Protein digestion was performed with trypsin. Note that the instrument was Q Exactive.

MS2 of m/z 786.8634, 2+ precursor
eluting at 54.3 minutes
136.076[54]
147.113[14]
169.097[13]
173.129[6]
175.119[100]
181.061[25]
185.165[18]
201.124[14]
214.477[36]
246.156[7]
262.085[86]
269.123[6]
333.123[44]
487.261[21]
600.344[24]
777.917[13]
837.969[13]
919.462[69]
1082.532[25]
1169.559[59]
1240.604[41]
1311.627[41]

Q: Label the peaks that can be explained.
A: [(175.119, "y1 +R"), (246.156, "y2 +A"), (487.261, "y5 +SGP"), (600.344, "y6 +I"), (919.462, "y9 +GFD"), (1082.532, "y10 +Y"), (1169.559, "y11 +S"), (1240.604, "y12 +A"), (1311.627, "y13 +A"), (262.085, "b2 +NM(+15.99)"), (333.123, "b3 +A"), (269.123, "b3-CH4SO"), (169.097, "int PA"), (173.129, "int IS-CO"), (201.124, "int IS"), (136.076, "Imm-Y")]

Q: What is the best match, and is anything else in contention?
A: NM(+15.99)AASYGFDISGPAR
Assignment confidence: very high, 99%

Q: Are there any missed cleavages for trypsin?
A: None present.